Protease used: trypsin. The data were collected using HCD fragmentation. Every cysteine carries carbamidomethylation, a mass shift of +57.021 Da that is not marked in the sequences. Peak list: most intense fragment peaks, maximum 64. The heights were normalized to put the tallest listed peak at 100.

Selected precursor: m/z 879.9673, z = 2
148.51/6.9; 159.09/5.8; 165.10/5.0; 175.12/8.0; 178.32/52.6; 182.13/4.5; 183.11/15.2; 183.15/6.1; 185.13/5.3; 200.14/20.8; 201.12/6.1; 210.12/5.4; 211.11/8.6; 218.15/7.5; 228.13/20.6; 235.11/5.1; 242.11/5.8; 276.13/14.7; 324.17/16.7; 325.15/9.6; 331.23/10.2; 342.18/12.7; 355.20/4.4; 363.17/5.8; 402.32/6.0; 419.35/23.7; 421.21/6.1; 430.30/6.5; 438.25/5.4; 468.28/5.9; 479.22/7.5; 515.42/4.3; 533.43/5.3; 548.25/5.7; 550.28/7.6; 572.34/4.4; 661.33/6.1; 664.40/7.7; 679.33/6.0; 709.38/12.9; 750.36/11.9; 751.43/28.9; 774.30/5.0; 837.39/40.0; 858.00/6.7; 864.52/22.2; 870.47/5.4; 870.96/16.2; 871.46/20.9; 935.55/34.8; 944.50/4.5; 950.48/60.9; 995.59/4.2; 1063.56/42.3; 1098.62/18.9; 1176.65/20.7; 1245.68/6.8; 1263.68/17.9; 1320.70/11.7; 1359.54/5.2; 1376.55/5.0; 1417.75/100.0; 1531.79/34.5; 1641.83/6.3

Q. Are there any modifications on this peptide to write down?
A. No, nothing to report.

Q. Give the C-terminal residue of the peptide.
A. Arginine, i.e. R.

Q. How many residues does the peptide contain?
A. 16 residues.

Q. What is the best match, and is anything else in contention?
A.
  QVNPGSLILSAEMMLR, 99%

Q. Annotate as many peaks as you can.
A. y1 175.12, y4 550.28, y5 679.33, y6 750.36, y7 837.39, y8 950.48, y9 1063.56, y10 1176.65, y11 1263.68, y12 1320.70, y13 1417.75, y13++ 709.38, y14 1531.79, b2 228.13, b3 342.18, b2-H2O 210.12, b2-NH3 211.11, b3-H2O 324.17, b3-NH3 325.15, b5-NH3 479.22, a2 200.14, prec-H2O++ 870.96, internal SL-H2O 183.11, internal SL 201.12, internal PGS 242.11, internal PGSL 355.20, internal PGSLI 468.28, prec-H2O++ iso1 871.46

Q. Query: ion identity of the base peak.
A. Ion: y13. m/z: 1417.75. Corresponds to the last 13 residues (PGSLILSAEMMLR), charge 1+.

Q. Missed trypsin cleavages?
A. Zero.

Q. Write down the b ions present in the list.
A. b2 and b3.

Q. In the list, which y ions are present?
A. y1, y4, y5, y6, y7, y8, y9, y10, y11, y12, y13 and y14.